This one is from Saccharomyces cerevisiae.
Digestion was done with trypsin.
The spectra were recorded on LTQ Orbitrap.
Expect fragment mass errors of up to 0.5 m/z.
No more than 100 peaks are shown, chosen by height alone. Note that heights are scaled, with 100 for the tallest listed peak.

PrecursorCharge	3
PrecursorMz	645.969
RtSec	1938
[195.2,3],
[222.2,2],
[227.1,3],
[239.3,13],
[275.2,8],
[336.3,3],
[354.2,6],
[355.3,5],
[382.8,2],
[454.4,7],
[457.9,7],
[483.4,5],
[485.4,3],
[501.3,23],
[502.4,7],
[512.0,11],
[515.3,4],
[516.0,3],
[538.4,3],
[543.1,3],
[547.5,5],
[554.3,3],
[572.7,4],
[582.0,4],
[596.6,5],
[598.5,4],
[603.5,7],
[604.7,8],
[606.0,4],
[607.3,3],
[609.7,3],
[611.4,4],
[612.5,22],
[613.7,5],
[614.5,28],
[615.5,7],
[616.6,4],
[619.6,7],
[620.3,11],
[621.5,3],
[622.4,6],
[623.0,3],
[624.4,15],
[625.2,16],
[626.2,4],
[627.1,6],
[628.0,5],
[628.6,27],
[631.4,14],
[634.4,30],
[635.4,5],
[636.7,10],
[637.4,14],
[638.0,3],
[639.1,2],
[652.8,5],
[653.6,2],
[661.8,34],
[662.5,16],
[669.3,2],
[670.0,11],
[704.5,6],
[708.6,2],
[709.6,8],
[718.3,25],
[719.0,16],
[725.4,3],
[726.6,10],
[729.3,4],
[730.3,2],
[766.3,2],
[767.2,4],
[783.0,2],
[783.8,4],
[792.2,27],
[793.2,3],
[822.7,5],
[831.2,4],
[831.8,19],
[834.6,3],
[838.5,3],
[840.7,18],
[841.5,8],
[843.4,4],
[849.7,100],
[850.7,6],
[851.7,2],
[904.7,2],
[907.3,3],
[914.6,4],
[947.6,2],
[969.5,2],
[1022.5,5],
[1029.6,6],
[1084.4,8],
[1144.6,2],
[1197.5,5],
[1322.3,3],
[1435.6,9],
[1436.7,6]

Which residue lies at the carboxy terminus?
Lysine [K].

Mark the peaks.
275.2: y2 | 501.3: y4 | 614.5: y5 | 729.3: y6 | 843.4: y7 | 914.6: y8 | 457.9: y8^2+ | 1029.6: y9 | 515.3: y9^2+ | 1144.6: y10 | 670.0: y12^2+ | 726.6: y13^2+ | 849.7: y15^2+ | 612.5: y16^3+ | 239.3: b2 | 354.2: b3 | 907.3: b8 | 454.4: b8^2+ | 1022.5: b9 | 512.0: b9^2+ | 547.5: b10^2+ | 604.7: b11^2+ | 661.8: b12^2+ | 1435.6: b13 | 718.3: b13^2+ | 831.8: b15^2+ | 637.4: b6-H2O | 709.6: b13-H2O^2+ | 792.2: y14^2+ or b7 | 502.4: y4 isotope | 615.5: y5 isotope | 730.3: y6 isotope | 1436.7: b13 isotope

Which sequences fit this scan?
THDMIGHDDANDIPEKK
Assignment confidence: 0.99
Alternative assignments: none in contention

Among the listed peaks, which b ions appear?
b2, b3, b8, b9, b10, b11, b12, b13 and b15.